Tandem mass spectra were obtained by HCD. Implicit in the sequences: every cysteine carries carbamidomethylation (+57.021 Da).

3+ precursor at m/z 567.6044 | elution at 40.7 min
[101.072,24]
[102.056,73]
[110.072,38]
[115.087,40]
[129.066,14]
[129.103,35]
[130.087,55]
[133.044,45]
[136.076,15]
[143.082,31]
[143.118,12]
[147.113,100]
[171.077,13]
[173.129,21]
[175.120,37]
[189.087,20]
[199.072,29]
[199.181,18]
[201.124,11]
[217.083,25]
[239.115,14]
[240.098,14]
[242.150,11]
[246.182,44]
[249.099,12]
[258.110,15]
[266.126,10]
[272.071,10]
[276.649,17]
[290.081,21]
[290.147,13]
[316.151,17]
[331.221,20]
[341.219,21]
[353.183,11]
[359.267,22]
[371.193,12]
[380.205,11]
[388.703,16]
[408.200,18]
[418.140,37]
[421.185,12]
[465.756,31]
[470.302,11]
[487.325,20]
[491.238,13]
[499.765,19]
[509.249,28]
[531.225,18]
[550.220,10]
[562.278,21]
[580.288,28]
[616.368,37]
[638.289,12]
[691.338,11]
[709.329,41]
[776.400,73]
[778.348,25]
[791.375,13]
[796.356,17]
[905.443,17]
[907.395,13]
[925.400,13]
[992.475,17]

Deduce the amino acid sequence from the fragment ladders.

At charge 3+, a precursor m/z of 567.6044 gives a neutral mass of 1699.791 Da.

Take water plus a proton (19.018) as the start and read the y series from the C-terminus:
y1 147.113: +128.095 = K
y2 246.182: +99.069 = V
y3 359.267: +113.085 = L/I
y4 487.325: +128.058 = Q
y5 616.368: +129.043 = E
y6 776.400: +160.032 = C(+57.02)
y7 905.443: +129.043 = E
y8 992.475: +87.032 = S
Subtract the last y ion from the whole peptide (MH+): 708.32 = a gap (residues unknown)

The b ions, taken from the N-terminus, build up from a proton (1.007):
b2 143.082: +142.075 = perhaps A + A
b4 408.200: +265.118 = a gap that fits H + Q (order open)
b5 509.249: +101.049 = T
b6 580.288: +71.039 = A
b7 709.329: +129.041 = E
b8 796.356: +87.027 = S
b9 925.400: +129.044 = E

These steps get as far as (142.075 Da)(265.118 Da)TAESECEQLVK, leaving the gaps open. Leu and Ile weigh the same, so both are written L.

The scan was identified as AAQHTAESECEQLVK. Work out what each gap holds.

142.075 = AA (calculated 142.074)
265.118 = QH (calculated 265.117)
Calculated mass 1699.784 Da; observed 1699.791 Da.

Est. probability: 99%
Assigned peaks: immonium Q 101.072; immonium E 102.056; immonium H 110.072; a2 115.087; y1-H2O 129.103; y1-NH3 130.087; immonium C(cam) 133.044; b2 143.082; y1 147.113; ES-CO internal 189.087; ES-H2O internal 199.072; ES internal 217.083; HT internal 239.115; EQ-H2O internal 240.098; QL internal 242.150; y2 246.182; EQ internal 258.110; QH internal 266.126; EC-H2O internal 272.071; EC internal 290.081; QLV internal 341.219; EQL-H2O internal 353.183; y3 359.267; EQL internal 371.193; a4 380.205; y6^2 388.703; b4 408.200; CEQ internal 418.140; y4-NH3 470.302; y4 487.325; b5-H2O 491.238; b5 509.249; CEQL internal 531.225; b6-H2O 562.278; b6 580.288; y5 616.368; b7 709.329; y6 776.400; b8-H2O 778.348; b8 796.356; y7 905.443; b9-H2O 907.395; b9 925.400; y8 992.475